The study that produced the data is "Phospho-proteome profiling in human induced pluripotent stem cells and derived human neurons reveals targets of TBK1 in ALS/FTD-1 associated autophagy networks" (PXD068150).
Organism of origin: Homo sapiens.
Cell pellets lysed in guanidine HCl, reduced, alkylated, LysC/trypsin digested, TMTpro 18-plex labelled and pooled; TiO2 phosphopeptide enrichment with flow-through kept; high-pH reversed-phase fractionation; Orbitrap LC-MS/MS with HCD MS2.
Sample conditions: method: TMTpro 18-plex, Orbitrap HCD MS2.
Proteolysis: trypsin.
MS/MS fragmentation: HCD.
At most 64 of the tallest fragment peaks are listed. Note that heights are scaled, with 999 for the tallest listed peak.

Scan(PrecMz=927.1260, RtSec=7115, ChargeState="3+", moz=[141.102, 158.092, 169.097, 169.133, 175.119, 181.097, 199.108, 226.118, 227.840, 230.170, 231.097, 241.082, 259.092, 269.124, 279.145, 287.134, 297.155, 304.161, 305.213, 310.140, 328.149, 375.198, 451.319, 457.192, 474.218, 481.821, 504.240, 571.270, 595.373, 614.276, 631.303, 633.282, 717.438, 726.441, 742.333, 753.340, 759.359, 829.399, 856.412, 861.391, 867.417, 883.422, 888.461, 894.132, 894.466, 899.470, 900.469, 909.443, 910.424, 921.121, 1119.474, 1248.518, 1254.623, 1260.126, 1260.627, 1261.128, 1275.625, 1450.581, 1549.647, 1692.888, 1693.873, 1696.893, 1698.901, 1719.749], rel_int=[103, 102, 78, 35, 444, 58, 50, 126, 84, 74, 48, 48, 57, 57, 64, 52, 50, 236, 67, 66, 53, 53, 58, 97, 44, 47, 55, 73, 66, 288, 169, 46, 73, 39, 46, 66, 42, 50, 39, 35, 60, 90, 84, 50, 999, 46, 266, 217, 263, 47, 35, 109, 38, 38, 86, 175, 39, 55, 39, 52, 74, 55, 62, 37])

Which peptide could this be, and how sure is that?
(+304.21)-K(+304.21)RS(+79.97)VAVSDEEEVEEEAER 99%

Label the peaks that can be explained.
158.092 is y1-NH3; 175.119 is y1; 287.134 is y2-NH3; 304.161 is y2; 305.213 is tag ion; 375.198 is y3; 481.821 is b3-H3PO4 2+; 504.240 is y4; 633.282 is y5; 717.438 is b8-H3PO4 2+; 861.391 is y7; 894.466 is precursor-H3PO4 3+; 921.121 is precursor-H2O 3+; 1119.474 is y9; 1248.518 is y10; 1450.581 is y12; 1549.647 is y13; 1719.749 is y15